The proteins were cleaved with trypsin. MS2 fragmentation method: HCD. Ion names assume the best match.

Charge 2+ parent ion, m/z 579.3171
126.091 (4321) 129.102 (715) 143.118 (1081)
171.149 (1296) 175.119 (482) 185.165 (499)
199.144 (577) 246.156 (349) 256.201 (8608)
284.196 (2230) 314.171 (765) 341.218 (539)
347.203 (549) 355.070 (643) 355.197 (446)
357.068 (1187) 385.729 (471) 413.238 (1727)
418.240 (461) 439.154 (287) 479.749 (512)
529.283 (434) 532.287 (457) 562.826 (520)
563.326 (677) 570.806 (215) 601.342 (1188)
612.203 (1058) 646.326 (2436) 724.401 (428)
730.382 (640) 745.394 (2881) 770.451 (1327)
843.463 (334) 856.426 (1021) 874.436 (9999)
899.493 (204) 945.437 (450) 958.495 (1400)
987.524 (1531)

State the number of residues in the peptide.
10 amino acid residues.

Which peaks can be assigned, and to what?
175.119,y1
246.156,y2
347.203,y3
418.240,y4
532.287,y5
646.326,y6
745.394,y7
874.436,y8
987.524,y9
284.196,b2
413.238,b3
856.426,y8-H2O
143.118,a1
256.201,a2
570.806,parent-NH3(2+)

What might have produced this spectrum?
{"(ac)-KIEVNNATAR": "95%"}

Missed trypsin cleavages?
Yes: after K1 (1 in all).

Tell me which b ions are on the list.
b2 and b3.

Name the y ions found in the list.
y1, y2, y3, y4, y5, y6, y7, y8 and y9.